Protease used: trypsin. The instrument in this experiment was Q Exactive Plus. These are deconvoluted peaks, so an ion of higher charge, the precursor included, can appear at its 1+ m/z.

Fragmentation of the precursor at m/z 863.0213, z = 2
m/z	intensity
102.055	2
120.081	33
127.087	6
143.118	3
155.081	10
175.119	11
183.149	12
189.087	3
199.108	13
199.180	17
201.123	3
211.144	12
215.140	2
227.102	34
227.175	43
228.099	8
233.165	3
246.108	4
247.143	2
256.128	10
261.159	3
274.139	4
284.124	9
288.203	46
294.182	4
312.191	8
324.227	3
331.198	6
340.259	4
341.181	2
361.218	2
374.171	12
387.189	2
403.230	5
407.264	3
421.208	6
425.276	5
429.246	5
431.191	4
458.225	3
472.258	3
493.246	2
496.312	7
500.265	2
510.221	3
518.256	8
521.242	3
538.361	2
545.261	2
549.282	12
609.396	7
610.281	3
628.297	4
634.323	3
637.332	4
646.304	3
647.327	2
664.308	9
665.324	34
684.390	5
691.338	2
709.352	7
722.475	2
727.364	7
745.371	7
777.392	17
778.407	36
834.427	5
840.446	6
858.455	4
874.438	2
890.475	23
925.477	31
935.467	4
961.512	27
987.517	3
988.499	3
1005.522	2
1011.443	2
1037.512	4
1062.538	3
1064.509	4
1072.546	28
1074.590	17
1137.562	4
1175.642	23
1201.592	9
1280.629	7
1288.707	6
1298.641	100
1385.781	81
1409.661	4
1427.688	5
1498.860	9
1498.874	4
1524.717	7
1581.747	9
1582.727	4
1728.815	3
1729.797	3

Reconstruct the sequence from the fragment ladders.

The neutral mass of the precursor (m/z 863.0213, 2+) is 1724.028 Da.

y series from the C-terminal end, starting value H2O + H+ (19.018):
y1 175.119: +156.101 = R
y? 361.218: +186.099 = possibly W, or S + V
y? 549.282: +188.064 = possibly G + M, or S + T
y? 664.308: +115.026 = D
y? 777.392: +113.084 = L/I
y? 890.475: +113.083 = L/I
y? 961.512: +71.037 = A
y? 1074.590: +113.078 = L/I
y? 1175.642: +101.052 = T
y? 1385.781: +210.139 = possibly L/I + P
y? 1498.860: +113.079 = L/I
From the last y ion to the intact peptide (MH+): 226.18 = perhaps L/I + L/I

b series, read from the N-terminus, starting from a proton (1.007):
b2 227.175: +226.168 = perhaps L/I + L/I
b3 340.259: +113.084 = L/I

Putting the steps together: [226.168]L[210.139]TLALLD[188.064][186.099]R. This is not a full sequence. Each L may be isoleucine.

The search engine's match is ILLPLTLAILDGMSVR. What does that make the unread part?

The gap of 226.168 is IL, calculated 226.168.
The gap of 210.139 is PL, calculated 210.137.
The gap of 188.064 is GM, calculated 188.062.
The gap of 186.099 is SV, calculated 186.100.
Whole peptide: calculated 1724.027 Da, measured 1724.028.

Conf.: secure
Annotation: 175.119 [y(1)]; 361.218 [y(3)]; 549.282 [y(5)]; 664.308 [y(6)]; 777.392 [y(7)]; 890.475 [y(8)]; 961.512 [y(9)]; 1074.590 [y(10)]; 1175.642 [y(11)]; 1385.781 [y(13)]; 1498.860 [y(14)]; 227.175 [b(2)]; 340.259 [b(3)]; 472.258 [y(9)-H2O++]; 684.390 [y(13)-H2O++]; 199.180 [a(2)]; 294.182 [int(PLT-H2O)]; 312.191 [int(PLT)]; 324.227 [int(LLP)]; 425.276 [int(LPLT)]; 496.312 [int(PLTLA)]; 609.396 [int(PLTLAI)]